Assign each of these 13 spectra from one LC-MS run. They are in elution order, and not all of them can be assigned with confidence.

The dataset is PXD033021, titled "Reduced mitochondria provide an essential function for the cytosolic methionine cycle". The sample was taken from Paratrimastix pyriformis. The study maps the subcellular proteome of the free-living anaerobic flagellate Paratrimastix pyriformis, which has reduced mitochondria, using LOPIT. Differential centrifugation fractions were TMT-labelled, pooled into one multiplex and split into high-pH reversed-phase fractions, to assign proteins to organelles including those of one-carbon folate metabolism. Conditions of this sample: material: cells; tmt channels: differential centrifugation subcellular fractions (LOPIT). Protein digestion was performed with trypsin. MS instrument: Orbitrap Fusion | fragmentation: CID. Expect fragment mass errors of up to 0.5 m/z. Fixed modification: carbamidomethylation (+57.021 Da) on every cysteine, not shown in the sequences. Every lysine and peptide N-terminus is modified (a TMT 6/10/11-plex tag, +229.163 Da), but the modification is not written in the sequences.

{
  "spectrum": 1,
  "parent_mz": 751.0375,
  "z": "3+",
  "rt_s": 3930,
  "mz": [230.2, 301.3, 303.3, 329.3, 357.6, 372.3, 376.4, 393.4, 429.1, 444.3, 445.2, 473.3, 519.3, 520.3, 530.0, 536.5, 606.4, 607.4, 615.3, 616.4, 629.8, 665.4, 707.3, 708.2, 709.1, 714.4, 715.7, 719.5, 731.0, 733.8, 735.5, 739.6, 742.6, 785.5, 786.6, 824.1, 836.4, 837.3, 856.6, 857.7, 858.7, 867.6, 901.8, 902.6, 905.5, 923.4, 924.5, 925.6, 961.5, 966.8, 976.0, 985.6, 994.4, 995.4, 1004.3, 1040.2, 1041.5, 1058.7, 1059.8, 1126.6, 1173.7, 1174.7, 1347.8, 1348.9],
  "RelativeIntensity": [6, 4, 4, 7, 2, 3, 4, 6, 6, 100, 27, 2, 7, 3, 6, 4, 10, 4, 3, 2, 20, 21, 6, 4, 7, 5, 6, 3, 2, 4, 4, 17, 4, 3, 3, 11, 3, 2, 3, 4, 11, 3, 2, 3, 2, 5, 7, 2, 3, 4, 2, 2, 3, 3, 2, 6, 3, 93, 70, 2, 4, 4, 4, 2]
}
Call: TAAAAVAAQSDAASETSSEGAR (confidence 90%)
Peaks accounted for:
519.3: y5
606.4: y6
707.3: y7
836.4: y8
923.4: y9
994.4: y10
733.8: y15²⁺
473.3: b3
615.3: b5
714.4: b6
785.5: b7
856.6: b8
905.5: y9-H2O
520.3: y5 M+1
607.4: y6 M+1

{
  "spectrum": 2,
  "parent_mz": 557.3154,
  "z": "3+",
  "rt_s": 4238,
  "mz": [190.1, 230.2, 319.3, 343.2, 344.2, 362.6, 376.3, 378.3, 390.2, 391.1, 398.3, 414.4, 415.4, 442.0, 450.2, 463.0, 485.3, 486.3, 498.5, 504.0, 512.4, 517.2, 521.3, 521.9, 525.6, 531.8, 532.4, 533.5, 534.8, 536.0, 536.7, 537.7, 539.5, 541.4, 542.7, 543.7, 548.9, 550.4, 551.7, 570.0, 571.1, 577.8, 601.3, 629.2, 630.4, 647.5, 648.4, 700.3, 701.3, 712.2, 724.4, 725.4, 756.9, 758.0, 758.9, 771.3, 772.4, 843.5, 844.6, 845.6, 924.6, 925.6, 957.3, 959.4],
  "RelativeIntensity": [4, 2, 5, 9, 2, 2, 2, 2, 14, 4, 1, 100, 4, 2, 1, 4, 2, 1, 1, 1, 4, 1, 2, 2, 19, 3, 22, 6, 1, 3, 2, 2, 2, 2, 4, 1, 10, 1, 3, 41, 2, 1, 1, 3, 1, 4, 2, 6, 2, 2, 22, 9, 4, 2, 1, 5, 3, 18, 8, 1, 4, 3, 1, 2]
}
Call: YRYDPVN(+0.98)GVK (confidence 98%)
Peaks accounted for:
376.3: y1
532.4: y3
647.5: y4
843.5: y6
414.4: b4²⁺
924.6: b5
463.0: b5²⁺
512.4: b6²⁺
570.0: b7²⁺
533.5: y3 M+1
648.4: y4 M+1
844.6: y6 M+1
925.6: b5 M+1

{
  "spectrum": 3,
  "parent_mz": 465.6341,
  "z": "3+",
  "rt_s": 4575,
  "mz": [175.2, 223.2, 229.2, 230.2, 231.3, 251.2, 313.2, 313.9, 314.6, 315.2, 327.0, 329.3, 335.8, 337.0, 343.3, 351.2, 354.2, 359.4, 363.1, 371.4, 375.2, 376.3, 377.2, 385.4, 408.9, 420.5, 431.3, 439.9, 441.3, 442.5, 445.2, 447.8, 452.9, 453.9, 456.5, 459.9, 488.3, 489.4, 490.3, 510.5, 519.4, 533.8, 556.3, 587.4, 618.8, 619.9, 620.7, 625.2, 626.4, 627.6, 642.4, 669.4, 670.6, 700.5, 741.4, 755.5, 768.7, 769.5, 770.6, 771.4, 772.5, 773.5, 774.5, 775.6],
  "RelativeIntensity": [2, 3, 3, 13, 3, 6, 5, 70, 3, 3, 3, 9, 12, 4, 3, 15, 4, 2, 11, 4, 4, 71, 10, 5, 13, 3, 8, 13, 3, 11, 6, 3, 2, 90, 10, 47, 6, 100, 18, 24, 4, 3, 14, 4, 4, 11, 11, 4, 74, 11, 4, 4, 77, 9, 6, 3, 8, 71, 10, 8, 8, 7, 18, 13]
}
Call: VLNNVHLK (confidence 99%)
Peaks accounted for:
376.3: y1
489.4: y2
626.4: y3
313.9: y3²⁺
329.3: b1
442.5: b2
556.3: b3
335.8: b4²⁺
769.5: b5
385.4: b5²⁺
453.9: b6²⁺
510.5: b7²⁺
459.9: precursor-H2O³⁺
377.2: y1 M+1
490.3: y2 M+1
770.6: b5 M+1

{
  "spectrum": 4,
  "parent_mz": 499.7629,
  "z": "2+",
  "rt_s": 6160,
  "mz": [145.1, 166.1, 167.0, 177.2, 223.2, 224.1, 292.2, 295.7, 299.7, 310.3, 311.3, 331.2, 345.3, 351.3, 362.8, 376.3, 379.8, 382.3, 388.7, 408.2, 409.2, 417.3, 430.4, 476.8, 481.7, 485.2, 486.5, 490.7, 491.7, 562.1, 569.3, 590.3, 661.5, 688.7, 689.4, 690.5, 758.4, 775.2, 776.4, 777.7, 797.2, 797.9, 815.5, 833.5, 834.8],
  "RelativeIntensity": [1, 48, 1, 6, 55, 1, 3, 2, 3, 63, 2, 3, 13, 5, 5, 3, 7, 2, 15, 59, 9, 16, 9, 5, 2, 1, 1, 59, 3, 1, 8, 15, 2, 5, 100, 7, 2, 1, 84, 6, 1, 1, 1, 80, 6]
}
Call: TVCVSGF (confidence 99%)
Peaks accounted for:
166.1: y1
223.2: y2
310.3: y3
409.2: y4
569.3: y5
331.2: b1
430.4: b2
590.3: b3
689.4: b4
776.4: b5
833.5: b6
292.2: y3-H2O
758.4: b5-H2O
815.5: b6-H2O
490.7: precursor-H2O²⁺
690.5: b4 M+1

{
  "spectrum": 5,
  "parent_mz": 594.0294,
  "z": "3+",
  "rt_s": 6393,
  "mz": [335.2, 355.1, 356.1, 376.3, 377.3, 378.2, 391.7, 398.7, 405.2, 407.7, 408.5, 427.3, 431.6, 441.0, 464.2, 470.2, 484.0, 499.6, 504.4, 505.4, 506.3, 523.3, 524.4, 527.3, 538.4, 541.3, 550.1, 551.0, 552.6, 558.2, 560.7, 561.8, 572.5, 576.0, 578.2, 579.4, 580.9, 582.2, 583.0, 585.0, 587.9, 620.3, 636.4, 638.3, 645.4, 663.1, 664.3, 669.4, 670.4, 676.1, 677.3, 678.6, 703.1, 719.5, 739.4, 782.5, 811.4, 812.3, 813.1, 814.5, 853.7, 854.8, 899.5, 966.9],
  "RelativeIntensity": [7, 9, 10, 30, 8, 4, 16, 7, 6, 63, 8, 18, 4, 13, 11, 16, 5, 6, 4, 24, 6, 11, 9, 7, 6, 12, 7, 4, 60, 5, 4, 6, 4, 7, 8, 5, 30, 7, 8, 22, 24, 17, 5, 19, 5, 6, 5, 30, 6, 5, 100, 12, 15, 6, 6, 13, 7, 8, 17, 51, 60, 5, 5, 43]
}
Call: ILAAALAIHGDQ(+0.98)K (confidence 99%)
Peaks accounted for:
376.3: y1
505.4: y2
620.3: y3
677.3: y4
814.5: y5
407.7: y5²⁺
464.2: y6²⁺
663.1: y11²⁺
719.5: y12²⁺
527.3: b3
669.4: b5
782.5: b6
391.7: b6²⁺
853.7: b7
427.3: b7²⁺
966.9: b8
484.0: b8²⁺
552.6: b9²⁺
580.9: b10²⁺
638.3: b11²⁺
703.1: b12²⁺
583.0: y9-H2O²⁺
377.3: y1 M+1
506.3: y2 M+1
670.4: b5 M+1
854.8: b7 M+1

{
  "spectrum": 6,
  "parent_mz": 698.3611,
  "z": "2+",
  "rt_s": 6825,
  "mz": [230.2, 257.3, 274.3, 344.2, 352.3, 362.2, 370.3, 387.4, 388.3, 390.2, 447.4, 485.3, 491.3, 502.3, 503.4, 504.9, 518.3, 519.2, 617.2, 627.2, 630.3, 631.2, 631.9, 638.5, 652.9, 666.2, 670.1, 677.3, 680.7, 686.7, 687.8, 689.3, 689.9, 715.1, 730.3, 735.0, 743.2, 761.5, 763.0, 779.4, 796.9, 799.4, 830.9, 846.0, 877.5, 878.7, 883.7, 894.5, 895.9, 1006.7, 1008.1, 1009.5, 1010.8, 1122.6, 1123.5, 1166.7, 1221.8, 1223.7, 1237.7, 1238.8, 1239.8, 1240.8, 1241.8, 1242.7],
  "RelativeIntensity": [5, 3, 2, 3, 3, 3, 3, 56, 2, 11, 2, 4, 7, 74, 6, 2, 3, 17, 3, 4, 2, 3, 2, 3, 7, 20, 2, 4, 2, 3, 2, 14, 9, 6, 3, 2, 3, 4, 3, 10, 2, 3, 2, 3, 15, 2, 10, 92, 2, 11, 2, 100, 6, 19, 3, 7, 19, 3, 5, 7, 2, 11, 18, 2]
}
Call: CEFIN(+0.98)DLVR (confidence 99%)
Peaks accounted for:
274.3: y2
387.4: y3
502.3: y4
877.5: y7
1006.7: y8
390.2: b1
519.2: b2
666.2: b3
779.4: b4
894.5: b5
1009.5: b6
1122.6: b7
1221.8: b8
257.3: y2-NH3
370.3: y3-NH3
485.3: y4-NH3
761.5: b4-H2O
362.2: a1
491.3: a2
638.5: a3
689.3: precursor-H2O²⁺
388.3: y3 M+1
503.4: y4 M+1
878.7: y7 M+1
1123.5: b7 M+1

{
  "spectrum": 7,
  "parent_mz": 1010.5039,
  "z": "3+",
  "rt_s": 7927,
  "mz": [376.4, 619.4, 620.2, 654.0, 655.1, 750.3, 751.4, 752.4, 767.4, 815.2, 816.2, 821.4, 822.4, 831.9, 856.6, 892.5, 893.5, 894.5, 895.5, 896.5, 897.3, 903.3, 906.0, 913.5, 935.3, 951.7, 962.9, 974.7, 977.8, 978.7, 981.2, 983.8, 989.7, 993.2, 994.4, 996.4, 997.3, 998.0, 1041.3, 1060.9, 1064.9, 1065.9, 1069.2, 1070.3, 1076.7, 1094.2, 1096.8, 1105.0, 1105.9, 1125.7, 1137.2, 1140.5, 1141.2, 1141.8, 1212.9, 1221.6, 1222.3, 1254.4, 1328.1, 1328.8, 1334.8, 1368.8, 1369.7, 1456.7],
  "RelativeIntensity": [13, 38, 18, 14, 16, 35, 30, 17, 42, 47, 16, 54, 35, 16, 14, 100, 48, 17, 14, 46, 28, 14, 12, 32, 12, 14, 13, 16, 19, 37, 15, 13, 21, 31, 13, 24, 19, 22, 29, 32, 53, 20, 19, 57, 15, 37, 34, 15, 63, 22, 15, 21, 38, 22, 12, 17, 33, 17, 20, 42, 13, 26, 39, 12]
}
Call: GYGFIELN(+0.98)DESQQQNAIAAMNEK (confidence 35%); or GYGFIELNDESQQ(+0.98)QNAIAAMNEK (confidence 25%); or GYGFIELNDESQ(+0.98)QQNAIAAMNEK (confidence 15%); or GYGFIELNDESQQQN(+0.98)AIAAMNEK (confidence 10%)
The fragments leave the site open.
Peaks accounted for for the leading candidate:
619.4: y3
750.3: y4
821.4: y5
892.5: y6
1076.7: y8
831.9: y13²⁺
767.4: b5
896.5: b6
1368.8: b10
856.6: b13²⁺
1105.0: b18²⁺
1140.5: b19²⁺
1221.6: b9-H2O
620.2: y3 M+1
822.4: y5 M+1
893.5: y6 M+1
897.3: b6 M+1

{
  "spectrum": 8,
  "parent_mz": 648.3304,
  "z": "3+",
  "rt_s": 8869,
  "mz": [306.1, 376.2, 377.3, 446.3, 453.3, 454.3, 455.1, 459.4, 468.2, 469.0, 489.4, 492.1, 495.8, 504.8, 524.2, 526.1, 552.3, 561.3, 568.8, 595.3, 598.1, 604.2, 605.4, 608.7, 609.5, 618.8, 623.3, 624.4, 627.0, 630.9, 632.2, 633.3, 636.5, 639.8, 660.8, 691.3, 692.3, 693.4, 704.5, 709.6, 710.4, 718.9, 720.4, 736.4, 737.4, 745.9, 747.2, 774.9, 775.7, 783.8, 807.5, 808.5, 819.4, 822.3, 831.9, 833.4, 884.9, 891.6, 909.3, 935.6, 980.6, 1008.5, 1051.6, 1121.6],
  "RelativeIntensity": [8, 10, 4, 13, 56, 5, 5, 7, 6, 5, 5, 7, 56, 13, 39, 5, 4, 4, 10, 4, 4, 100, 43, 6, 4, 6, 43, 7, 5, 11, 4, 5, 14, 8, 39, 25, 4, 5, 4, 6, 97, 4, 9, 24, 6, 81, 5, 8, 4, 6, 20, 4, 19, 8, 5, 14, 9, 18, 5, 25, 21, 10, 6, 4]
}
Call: ACTMESVQALVAFMR (confidence 99%)
Peaks accounted for:
306.1: y2
453.3: y3
524.2: y4
623.3: y5
736.4: y6
807.5: y7
935.6: y8
468.2: y8²⁺
1121.6: y10
561.3: y10²⁺
691.3: y12²⁺
693.4: b4
822.3: b5
909.3: b6
1008.5: b7
504.8: b7²⁺
568.8: b8²⁺
604.2: b9²⁺
660.8: b10²⁺
710.4: b11²⁺
745.9: b12²⁺
819.4: b13²⁺
884.9: b14²⁺
495.8: b7-H2O²⁺
595.3: b9-H2O²⁺
454.3: y3 M+1
624.4: y5 M+1
737.4: y6 M+1
808.5: y7 M+1

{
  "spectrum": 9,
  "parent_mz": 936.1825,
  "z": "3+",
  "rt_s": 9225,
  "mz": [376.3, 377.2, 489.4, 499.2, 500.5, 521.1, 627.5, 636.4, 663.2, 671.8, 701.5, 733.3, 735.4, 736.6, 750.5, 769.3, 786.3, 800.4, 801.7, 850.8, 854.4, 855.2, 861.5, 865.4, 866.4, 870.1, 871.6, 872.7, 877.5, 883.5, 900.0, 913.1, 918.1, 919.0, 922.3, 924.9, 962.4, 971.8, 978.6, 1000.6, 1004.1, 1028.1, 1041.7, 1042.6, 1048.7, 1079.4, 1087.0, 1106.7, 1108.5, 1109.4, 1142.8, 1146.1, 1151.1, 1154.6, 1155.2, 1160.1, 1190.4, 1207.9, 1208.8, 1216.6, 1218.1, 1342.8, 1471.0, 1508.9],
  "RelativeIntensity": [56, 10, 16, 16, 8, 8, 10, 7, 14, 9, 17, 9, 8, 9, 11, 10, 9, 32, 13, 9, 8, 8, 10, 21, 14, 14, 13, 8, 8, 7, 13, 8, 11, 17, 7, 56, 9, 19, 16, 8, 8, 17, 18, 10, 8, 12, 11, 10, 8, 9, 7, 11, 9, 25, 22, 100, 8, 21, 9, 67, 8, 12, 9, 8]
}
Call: SDLGVVAGLTEAQQ(+0.98)TQIDNFIK (confidence 50%); or SDLGVVAGLTEAQ(+0.98)QTQIDNFIK (confidence 35%); or SDLGVVAGLTEAQQTQIDNFIK picked at isotope +1 (confidence 5%)
Peaks accounted for for the leading candidate:
376.3: y1
489.4: y2
750.5: y4
865.4: y5
978.6: y6
1106.7: y7
1207.9: y8
883.5: y13²⁺
1004.1: y16²⁺
701.5: b5
871.6: b7
1041.7: b9
1142.8: b10
1342.8: b12
1471.0: b13
971.8: b17²⁺
627.5: b11-H2O²⁺
800.4: b14²⁺ or b6
377.2: y1 M+1
866.4: y5 M+1
872.7: b7 M+1
1042.6: b9 M+1
1208.8: y8 M+1

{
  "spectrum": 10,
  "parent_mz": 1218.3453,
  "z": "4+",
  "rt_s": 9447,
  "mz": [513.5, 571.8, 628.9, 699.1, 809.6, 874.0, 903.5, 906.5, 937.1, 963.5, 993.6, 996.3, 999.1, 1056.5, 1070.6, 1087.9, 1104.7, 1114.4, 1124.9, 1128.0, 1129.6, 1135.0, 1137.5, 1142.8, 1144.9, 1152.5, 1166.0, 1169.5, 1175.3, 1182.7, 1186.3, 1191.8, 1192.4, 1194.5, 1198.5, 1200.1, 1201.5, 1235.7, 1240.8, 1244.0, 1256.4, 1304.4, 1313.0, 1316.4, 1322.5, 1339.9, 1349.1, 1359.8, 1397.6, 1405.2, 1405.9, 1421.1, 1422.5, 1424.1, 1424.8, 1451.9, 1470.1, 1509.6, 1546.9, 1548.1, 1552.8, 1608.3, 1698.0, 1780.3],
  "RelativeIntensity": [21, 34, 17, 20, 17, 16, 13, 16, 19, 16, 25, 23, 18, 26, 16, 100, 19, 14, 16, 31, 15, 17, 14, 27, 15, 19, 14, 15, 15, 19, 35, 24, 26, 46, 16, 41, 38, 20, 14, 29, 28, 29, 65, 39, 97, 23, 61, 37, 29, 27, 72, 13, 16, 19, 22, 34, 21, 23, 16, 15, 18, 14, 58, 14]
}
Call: LNVTELNELGYAQEEQLAELEEESKETDDNALMSAAEER picked at isotope +1 (confidence 55%); or LNVTELNELGYAQEEQLAELEEESKETDDN(+0.98)ALMSAAEER (confidence 15%)
Either deamidation, or the instrument picked a heavier isotope.
Peaks accounted for for the leading candidate:
906.5: y8
1422.5: y13
1128.0: y18²⁺
1192.4: y19²⁺
1313.0: y21²⁺
1349.1: y22²⁺
1698.0: y28²⁺
1142.8: b8
571.8: b8²⁺
1546.9: b12
1244.0: b20²⁺
1405.2: y23²⁺ or y35³⁺
1548.1: b12 M+1

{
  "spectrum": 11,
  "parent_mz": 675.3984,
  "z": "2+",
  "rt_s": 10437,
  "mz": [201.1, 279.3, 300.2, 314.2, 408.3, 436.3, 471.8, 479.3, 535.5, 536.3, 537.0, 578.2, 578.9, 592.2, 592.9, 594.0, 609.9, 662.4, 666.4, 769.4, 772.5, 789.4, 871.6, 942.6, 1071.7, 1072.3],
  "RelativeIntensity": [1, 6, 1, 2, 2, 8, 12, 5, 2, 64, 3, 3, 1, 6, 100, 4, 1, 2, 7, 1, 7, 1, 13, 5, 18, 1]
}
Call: LNTTLVAELF (confidence 90%)
Peaks accounted for:
279.3: y2
408.3: y3
479.3: y4
772.5: b5
871.6: b6
942.6: b7
1071.7: b8
666.4: precursor-H2O²⁺

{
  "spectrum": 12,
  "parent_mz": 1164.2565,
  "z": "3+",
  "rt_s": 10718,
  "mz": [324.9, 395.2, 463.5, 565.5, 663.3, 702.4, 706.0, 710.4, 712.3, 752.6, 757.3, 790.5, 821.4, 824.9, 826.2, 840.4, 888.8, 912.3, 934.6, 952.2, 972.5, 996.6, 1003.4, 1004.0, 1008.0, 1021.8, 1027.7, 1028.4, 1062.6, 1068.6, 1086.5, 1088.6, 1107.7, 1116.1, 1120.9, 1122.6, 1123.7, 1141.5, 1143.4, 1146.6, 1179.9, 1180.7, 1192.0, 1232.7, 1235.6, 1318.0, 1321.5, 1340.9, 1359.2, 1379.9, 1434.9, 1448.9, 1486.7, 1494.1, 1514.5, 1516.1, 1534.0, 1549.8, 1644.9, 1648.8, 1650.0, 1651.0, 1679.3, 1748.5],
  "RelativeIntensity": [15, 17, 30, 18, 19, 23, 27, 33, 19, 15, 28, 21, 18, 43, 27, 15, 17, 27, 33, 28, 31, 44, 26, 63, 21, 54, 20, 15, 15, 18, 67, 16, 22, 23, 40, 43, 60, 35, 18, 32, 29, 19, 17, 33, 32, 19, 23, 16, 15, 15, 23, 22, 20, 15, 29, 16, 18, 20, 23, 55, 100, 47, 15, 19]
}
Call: VGFDCCQYLLYPFLYAAGTSIQETSK picked at isotope +1 (confidence 85%)
Peaks accounted for:
463.5: y2
821.4: y5
934.6: y6
1021.8: y7
1122.6: y8
1179.9: y9
1116.1: y18²⁺
324.9: b4²⁺
1648.8: b11
1120.9: b16²⁺
1514.5: b24²⁺
1068.6: a7
790.5: b5-H2O or y13-H2O²⁺
1003.4: y16²⁺ or b14²⁺
1180.7: y9 M+1

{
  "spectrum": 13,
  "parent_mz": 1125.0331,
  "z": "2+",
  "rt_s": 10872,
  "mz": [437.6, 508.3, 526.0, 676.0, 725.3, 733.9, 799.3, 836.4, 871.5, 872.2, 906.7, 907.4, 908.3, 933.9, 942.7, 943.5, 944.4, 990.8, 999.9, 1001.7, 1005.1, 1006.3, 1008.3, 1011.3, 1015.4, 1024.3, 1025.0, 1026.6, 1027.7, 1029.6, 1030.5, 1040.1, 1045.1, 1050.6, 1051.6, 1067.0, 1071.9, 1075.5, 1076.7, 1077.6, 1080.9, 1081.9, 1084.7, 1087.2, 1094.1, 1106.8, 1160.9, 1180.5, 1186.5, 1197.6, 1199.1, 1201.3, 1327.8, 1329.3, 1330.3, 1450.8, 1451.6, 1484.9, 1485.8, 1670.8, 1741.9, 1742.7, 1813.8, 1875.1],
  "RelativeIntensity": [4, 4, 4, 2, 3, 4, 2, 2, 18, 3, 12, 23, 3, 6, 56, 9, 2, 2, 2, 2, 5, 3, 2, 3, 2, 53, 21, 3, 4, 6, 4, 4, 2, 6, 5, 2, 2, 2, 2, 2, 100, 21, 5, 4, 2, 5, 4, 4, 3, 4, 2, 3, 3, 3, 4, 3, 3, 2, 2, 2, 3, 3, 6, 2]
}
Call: WCSCNIFSTVDAAAAYIA (confidence 90%)
Peaks accounted for:
508.3: y5
1050.6: b6
1197.6: b7
1484.9: b10
1670.8: b12
1741.9: b13
1180.5: b7-NH3
1051.6: b6 M+1
1485.8: b10 M+1
1742.7: b13 M+1